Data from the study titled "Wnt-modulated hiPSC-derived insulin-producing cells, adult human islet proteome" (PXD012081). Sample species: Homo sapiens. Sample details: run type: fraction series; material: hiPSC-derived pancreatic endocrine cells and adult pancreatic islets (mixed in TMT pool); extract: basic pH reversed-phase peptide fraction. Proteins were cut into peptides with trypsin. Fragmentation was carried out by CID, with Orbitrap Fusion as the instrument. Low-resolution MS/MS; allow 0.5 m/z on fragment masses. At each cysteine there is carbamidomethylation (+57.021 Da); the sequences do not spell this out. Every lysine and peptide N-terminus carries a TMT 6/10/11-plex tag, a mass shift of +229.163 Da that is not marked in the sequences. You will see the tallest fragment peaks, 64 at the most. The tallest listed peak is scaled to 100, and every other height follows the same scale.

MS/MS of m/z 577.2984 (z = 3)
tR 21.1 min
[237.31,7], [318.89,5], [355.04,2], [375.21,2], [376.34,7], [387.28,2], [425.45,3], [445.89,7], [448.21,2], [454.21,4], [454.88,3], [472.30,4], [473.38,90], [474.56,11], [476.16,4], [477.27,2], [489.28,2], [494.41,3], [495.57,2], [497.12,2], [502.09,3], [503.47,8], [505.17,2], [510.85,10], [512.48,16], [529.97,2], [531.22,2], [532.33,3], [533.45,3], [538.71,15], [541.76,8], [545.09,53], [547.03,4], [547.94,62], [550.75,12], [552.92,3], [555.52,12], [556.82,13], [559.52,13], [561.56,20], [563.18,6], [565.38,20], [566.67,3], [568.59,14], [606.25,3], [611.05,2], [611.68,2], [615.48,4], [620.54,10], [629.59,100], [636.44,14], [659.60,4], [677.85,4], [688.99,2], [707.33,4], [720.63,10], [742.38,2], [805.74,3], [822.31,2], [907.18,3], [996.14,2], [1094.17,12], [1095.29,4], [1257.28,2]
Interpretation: GAGSAM[Oxidation]STDAYPK 99%
Mods: oxidation on M6 | Error: -1.4 ppm | Neutral mass: 1728.873 Da | Stretches of unproven order: G1-T8
Labelled peaks:
237.31 y2²⁺
318.89 y3²⁺
376.34 y1
445.89 b8-H2O²⁺
454.88 b8²⁺
473.38 y2
474.56 y2 isotope
503.47 b9-H2O²⁺
512.48 b9²⁺
538.71 b10-H2O²⁺
547.94 b10²⁺
620.54 b11-H2O²⁺
629.59 b11²⁺
636.44 y3
707.33 y4